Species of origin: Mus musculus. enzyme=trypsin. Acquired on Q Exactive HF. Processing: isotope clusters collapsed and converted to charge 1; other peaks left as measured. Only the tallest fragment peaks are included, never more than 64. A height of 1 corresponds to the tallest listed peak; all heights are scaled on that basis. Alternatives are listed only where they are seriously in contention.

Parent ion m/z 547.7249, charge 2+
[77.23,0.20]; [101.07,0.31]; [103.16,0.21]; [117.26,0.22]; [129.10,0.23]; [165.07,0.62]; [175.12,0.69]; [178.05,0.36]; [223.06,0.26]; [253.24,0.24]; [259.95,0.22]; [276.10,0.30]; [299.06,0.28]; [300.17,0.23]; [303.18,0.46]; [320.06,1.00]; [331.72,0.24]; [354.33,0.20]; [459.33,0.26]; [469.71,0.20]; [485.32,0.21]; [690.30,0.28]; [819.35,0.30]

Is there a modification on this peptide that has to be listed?
Yes, the peptide is modified: oxidation on M1.

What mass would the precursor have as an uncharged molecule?
Neutral mass = 2 × (m/z − 1.00728) = 1093.435 Da.

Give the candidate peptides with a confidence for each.
1. M[+15.9949]QEEEEQR	high

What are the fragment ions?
{"y1": 175.12, "y2": 303.18, "Q immonium": 101.07, "y6": 819.35, "b2": 276.10, "y5": 690.30}